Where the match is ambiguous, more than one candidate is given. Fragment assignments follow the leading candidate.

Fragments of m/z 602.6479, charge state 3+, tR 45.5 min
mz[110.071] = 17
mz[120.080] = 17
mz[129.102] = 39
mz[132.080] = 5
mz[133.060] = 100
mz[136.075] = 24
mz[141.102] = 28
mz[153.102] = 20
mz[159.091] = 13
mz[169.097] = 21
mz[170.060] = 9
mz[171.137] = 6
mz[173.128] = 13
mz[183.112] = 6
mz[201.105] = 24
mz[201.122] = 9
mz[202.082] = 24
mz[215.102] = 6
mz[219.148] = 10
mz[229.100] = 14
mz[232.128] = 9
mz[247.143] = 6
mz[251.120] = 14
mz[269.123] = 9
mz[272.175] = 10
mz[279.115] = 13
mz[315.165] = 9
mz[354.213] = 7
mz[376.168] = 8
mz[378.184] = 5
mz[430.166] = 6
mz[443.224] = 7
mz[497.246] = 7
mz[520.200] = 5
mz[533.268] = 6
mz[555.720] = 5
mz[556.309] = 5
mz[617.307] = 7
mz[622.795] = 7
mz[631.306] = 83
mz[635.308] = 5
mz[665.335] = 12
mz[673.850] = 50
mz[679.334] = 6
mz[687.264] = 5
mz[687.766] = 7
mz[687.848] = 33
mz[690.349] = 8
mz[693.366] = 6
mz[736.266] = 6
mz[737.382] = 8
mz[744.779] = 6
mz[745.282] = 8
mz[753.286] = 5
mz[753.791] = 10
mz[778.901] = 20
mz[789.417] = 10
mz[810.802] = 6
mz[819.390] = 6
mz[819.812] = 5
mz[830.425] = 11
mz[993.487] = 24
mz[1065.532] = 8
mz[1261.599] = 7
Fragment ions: 133.060 [y1 +N], 232.128 [y2 +V], 202.082 [b2 +SN], 315.165 [b3 +I], 443.224 [b4 +Q], 556.309 [b5 +I], 693.366 [b6 +H], 830.425 [b7 +H], 993.487 [b8 +Y], 497.246 [b8^2], 1261.599 [b11 +PNG], 631.306 [b11^2], 687.848 [b12^2 +I], 737.382 [b13^2 +V], 215.102 [y2-17], 617.307 [y11-17^2], 673.850 [y12-17^2], 622.795 [b11-17^2], 679.334 [b12-17^2], 778.901 [b14-18^2], 173.128 [int(VT-28)], 183.112 [int(VT-18)], 201.122 [int(VT)], 269.123 [int(PNG)], 110.071 [imm(H)], 136.075 [imm(Y)]
Peptide: SNIQIHHYPNGIVTVN
Est. probability: 99%
Modified residues: none
Chemical formula: C80H124N24O24
Theoretical neutral mass: 1804.9220 Da
Share of listed intensity explained: 56%
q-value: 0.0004
Measured neutral mass: 1804.922 Da
Residues the ladder does not order: S1-N2, P9-G11

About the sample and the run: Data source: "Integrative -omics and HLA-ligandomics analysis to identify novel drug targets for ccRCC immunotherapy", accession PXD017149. The biological source of the sample is Homo sapiens. Conditions of this sample: material: tumor tissue; clinical group: clear cell renal cell carcinoma; extract: HLA class II peptides (Tü39 and L243 immunoprecipitation). No digest: the peptides were measured without adding a protease. For these measurements the instrument was LTQ Orbitrap and fragmentation was done by HCD.